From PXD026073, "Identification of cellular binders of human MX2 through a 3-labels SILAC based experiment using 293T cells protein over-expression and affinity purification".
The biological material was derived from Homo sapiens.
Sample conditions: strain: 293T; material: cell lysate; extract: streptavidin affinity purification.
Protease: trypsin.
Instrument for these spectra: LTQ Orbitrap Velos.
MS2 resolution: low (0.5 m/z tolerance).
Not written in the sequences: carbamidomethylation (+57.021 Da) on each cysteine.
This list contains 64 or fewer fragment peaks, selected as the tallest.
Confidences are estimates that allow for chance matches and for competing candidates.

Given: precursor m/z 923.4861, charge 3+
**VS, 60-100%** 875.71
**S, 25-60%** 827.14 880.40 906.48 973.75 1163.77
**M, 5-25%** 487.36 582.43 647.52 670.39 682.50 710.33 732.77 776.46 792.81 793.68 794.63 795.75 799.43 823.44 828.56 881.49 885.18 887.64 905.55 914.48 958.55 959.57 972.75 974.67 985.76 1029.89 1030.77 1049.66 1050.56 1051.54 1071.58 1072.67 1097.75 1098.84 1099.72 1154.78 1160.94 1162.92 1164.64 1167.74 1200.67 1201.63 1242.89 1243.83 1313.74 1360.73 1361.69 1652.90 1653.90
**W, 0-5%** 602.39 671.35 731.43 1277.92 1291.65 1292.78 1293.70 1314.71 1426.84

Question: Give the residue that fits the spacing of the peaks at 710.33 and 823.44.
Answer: It works out to 113.11, which fits leucine or isoleucine (L/I) (residue mass 113.08).

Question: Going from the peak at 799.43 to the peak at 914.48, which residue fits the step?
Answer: The spacing comes out at 115.05. That corresponds to aspartate (D), residue mass 115.03.

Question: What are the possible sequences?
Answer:
* DNTIEHLLPLFLAQLK(+8)DECPEVR(+10) (firm)

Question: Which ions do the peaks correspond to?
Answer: [(582.43, "y9^2"), (647.52, "b11^2"), (670.39, "y5"), (671.35, "y5+i"), (710.33, "b6"), (732.77, "y18^3"), (799.43, "y6"), (823.44, "b7"), (914.48, "y7"), (973.75, "y16^2"), (985.76, "b17^2"), (1050.56, "y8"), (1051.54, "y8+i"), (1098.84, "y18^2"), (1291.65, "y10"), (1292.78, "b22^2"), (1293.70, "b11")]

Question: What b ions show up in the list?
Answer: b6, b7, b11, b17 and b22.

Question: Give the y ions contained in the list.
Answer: y5, y6, y7, y8, y9, y10, y16 and y18.